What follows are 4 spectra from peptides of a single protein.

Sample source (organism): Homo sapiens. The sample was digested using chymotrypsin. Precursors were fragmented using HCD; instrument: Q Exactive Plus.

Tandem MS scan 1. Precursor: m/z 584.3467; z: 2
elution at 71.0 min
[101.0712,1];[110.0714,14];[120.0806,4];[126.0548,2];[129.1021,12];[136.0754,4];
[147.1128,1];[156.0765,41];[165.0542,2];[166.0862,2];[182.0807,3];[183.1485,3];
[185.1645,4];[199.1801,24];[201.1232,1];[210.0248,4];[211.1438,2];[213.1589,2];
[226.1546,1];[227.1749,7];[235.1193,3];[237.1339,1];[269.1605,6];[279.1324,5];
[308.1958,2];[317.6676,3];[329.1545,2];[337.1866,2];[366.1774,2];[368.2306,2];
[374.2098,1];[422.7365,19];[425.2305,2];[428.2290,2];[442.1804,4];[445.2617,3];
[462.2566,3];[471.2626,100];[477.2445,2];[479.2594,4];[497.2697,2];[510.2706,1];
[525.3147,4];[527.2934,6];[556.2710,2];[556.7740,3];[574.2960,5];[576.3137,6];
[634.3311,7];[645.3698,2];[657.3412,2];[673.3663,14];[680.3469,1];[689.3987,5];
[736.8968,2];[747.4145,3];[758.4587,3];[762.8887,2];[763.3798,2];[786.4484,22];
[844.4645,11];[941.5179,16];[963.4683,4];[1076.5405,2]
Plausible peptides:
1. LLPPIHEVIH (99%)
Fragment assignments: 471.2626 (y8^2), 156.0765 (y1), 199.1801 (a2), 422.7365 (y7^2), 941.5179 (y8), 673.3663 (int PPIHEV), 110.0714 (imm. H), 844.4645 (y7), 227.1749 (b2), 634.3311 (y5), 269.1605 (y2), 576.3137 (int PIHEV), 689.3987 (int PIHEVI), 574.2960 (int PPIHE), 185.1645 (int VI-CO), 479.2594 (y4-H2O), 747.4145 (y6), 462.2566 (y8-H2O^2), 183.1485 (int LP-CO), 317.6676 (y5^2), 497.2697 (y4), 211.1438 (int LP), 213.1589 (int VI), 308.1958 (int LPP), 368.2306 (y3), 477.2445 (int PIHE), 366.1774 (int HEV), 374.2098 (y6^2)

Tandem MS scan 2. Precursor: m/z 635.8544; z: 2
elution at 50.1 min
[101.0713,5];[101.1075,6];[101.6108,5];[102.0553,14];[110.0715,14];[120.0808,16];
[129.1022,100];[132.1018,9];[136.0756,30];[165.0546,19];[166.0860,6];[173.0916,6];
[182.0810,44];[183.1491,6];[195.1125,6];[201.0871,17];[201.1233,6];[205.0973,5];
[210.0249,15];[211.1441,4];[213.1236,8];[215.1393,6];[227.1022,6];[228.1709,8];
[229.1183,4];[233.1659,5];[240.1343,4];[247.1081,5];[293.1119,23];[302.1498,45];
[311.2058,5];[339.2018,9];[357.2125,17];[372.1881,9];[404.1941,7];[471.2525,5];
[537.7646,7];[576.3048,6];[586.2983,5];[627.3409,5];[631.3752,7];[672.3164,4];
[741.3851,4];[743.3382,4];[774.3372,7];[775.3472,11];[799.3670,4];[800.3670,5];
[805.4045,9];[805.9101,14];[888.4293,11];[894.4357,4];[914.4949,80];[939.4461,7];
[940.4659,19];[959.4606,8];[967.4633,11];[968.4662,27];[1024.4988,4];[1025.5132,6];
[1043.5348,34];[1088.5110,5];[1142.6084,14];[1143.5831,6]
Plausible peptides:
1. KVEPGELRETL (99%)
Fragment assignments: 914.4949 (y8), 1043.5348 (y9), 357.2125 (b3), 1142.6084 (y10), 102.0553 (imm. E), 339.2018 (b3-H2O), 132.1018 (y1), 228.1709 (b2), 631.3752 (y5), 215.1393 (y2-H2O), 101.1075 (a1), 627.3409 (prec-NH3^2), 211.1441 (b2-NH3)

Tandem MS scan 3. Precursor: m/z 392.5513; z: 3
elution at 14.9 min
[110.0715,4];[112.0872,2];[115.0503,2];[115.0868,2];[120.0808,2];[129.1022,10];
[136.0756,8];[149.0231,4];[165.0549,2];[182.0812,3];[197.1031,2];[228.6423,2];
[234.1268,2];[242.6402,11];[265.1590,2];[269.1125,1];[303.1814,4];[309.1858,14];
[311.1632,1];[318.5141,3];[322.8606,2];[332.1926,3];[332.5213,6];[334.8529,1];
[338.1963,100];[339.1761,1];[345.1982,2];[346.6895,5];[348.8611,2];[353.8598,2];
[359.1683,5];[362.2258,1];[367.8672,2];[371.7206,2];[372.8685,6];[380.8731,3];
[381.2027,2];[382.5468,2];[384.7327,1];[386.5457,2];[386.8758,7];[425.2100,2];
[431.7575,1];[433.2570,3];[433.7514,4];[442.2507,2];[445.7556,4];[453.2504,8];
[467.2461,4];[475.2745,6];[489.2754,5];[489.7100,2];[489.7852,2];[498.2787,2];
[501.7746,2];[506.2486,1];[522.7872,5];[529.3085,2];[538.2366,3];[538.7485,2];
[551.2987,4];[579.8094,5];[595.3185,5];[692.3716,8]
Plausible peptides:
1. GGRGRPGIRSY (99%)
Fragment assignments: 242.6402 (b5^2), 453.2504 (y8^2), 136.0756 (imm. Y), 692.3716 (y6), 386.8758 (prec-NH3^3), 522.7872 (y9-NH3^2), 346.6895 (y6^2), 489.2754 (b10-NH3^2), 595.3185 (y5), 551.2987 (y10-NH3^2), 467.2461 (b5-NH3), 445.7556 (b9-NH3^2), 182.0812 (y1), 234.1268 (b5-NH3^2), 386.5457 (prec-H2O^3), 115.0503 (b2), 112.0872 (imm. R-NH3), 425.2100 (y3), 269.1125 (y2), 311.1632 (b7-NH3^2)

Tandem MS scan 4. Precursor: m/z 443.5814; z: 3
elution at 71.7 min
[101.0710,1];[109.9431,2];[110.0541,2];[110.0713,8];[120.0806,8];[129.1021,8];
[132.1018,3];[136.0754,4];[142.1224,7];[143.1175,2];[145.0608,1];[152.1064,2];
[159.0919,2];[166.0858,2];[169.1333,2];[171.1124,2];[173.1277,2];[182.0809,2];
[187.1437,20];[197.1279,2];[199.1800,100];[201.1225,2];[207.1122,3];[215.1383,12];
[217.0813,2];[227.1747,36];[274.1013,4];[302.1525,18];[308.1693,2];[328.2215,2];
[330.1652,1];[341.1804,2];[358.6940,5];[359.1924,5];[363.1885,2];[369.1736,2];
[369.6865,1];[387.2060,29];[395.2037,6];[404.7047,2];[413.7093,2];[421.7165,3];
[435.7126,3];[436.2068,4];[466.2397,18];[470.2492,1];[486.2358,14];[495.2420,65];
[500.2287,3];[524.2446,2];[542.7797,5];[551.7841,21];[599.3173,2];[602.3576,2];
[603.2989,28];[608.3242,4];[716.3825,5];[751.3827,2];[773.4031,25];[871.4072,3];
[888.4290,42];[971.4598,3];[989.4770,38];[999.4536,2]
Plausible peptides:
1. ILITN(+0.98)GLHARGY (99%)
Fragment assignments: 199.1800 (a2), 495.2420 (y9^2), 888.4290 (y8), 989.4770 (y9), 227.1747 (b2), 387.2060 (y7^2), 603.2989 (y5), 773.4031 (y7), 551.7841 (y10^2), 187.1437 (int IT-CO), 466.2397 (y4), 302.1525 (y5^2), 486.2358 (y9-H2O^2), 215.1383 (int IT), 110.0713 (imm. H), 395.2037 (y3), 358.6940 (y6^2), 542.7797 (y10-H2O^2), 716.3825 (y6), 436.2068 (y8-NH3^2), 608.3242 (y11^2), 136.0754 (imm. Y), 274.1013 (int TN(+0.98)G), 871.4072 (y8-NH3), 971.4598 (y9-H2O), 143.1175 (int GL-CO), 197.1279 (int IT-H2O), 599.3173 (y11-H2O^2), 217.0813 (int TN(+0.98)), 182.0809 (y1), 328.2215 (int LIT), 308.1693 (int GLH), 171.1124 (int GL), 330.1652 (int ITN(+0.98))

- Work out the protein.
  Hyaluronan and proteoglycan link protein 2 (HAPLN2, Q9GZV7).

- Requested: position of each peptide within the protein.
  LLPPIHEVIH (37-46), KVEPGELRETL (72-82), ILITNGLHARGY (83-94), GGRGRPGIRSY (216-226).

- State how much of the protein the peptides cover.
  The peptides cover 44 of the 340 residues, i.e. 13%.